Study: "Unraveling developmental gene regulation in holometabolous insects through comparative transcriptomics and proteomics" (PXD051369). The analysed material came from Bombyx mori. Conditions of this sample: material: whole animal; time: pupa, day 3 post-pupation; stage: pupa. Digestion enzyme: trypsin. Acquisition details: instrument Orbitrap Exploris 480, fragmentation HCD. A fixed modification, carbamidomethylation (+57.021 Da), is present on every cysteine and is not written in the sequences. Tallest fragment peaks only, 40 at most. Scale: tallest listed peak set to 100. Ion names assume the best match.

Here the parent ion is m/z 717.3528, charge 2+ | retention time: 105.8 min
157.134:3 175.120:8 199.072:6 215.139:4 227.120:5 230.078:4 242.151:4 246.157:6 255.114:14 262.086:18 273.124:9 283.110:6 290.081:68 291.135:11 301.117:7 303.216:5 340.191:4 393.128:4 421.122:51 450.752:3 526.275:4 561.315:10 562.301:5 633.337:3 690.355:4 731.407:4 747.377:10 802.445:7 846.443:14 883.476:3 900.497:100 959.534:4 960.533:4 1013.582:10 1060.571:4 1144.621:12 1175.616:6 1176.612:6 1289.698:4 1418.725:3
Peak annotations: 175.120 -> y(1)+ +R | 561.315 -> y(4)+ +WVT | 690.355 -> y(5)+ +E | 900.497 -> y(7)+ +PI | 450.752 -> y(7)++ | 1013.582 -> y(8)+ +I | 1144.621 -> y(9)+ +M | 290.081 -> b(2)+ +CE | 421.122 -> b(3)+ +M | 883.476 -> y(7)-NH3+ | 262.086 -> a(2)+ | 393.128 -> a(3)+
Sequence: CEMIPIEWVTR
How sure: 0.99
Could also be: -
Modifications: only the fixed ones | Molecular formula: C63H100N16O18S2 | Calculated monoisotopic mass: 1432.6843 Da | Error: +4.7 ppm | Neutral mass: 1432.691 Da | Order not fixed by the main ion series: C1-E2, P5-I6, W8-T10